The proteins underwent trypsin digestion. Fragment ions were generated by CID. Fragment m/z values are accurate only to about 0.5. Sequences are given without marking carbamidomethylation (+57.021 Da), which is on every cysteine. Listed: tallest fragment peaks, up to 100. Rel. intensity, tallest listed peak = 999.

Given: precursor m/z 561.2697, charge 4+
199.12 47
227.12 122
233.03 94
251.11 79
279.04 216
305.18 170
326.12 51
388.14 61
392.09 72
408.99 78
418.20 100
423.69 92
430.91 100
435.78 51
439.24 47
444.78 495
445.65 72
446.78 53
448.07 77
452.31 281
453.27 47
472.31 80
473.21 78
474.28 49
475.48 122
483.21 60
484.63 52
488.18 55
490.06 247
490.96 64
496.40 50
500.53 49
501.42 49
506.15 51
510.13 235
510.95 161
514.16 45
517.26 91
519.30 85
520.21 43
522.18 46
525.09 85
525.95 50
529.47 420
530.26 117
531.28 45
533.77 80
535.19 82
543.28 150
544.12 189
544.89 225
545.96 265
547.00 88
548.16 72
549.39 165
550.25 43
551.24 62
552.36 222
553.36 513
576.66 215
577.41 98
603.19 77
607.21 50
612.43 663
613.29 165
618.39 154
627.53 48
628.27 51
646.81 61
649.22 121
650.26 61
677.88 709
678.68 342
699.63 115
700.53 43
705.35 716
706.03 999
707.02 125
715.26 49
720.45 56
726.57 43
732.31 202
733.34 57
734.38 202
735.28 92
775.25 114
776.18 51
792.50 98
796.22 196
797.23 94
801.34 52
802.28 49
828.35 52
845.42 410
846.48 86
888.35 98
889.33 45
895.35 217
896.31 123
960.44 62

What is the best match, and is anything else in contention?
1) GAPHPPSMLMADSWNKPYSR [0.99]

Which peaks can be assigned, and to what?
  444.78 b9++
  490.06 y12+++
  519.30 y8++
  522.18 y4
  533.77 y13+++
  545.96 b11++
  612.43 y10++
  646.81 b13++
  677.88 y11++
  705.35 y18+++
  734.38 y12++
  775.25 b8
  776.18 b8 isotope
  888.35 b9
  889.33 b9 isotope

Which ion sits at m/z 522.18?
m/z: 522.18 | Ion: y4 | Description: the last 4 residues (PYSR), charge 1+

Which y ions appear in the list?
y4, y8, y10, y11, y12, y13 and y18.

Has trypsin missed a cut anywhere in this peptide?
None present.